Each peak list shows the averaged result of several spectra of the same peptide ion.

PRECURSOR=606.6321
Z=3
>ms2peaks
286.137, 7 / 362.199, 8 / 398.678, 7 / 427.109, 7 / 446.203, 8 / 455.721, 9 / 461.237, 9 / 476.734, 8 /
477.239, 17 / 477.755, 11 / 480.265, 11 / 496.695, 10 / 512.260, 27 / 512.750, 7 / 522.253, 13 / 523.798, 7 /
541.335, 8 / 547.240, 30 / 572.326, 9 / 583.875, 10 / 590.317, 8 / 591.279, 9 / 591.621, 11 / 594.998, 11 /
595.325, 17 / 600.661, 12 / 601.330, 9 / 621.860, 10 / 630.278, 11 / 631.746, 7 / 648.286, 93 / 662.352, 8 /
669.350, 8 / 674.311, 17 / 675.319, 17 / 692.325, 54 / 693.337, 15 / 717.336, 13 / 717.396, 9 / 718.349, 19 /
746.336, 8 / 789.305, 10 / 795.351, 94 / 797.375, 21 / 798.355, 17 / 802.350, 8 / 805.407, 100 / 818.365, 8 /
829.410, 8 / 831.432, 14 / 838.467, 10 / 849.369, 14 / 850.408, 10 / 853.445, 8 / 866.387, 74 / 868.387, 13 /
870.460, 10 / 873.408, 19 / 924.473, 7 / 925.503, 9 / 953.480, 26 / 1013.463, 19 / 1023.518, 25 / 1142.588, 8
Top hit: YRPSSTIFAFTNEER (very strong, 99%)
Formula: C81H120N22O26
Monoisotopic mass: 1816.8744 Da
Share of listed intensity explained: 53%
Order taken from the database: Y1-S5, E13-R15
Assignments:
ion	m/z
b7	805.407
y6	795.351
y5	648.286
y7	866.387
b6	692.325
y4	547.240
b9^2	512.260
b9	1023.518
y8	1013.463
b6-H2O	674.311
b12^2	693.337
y7-NH3	849.369
y5-H2O	630.278
b5	591.279
int TIF	362.199

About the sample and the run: Organism(s): Zea mays. Peptide fragmentation: CID.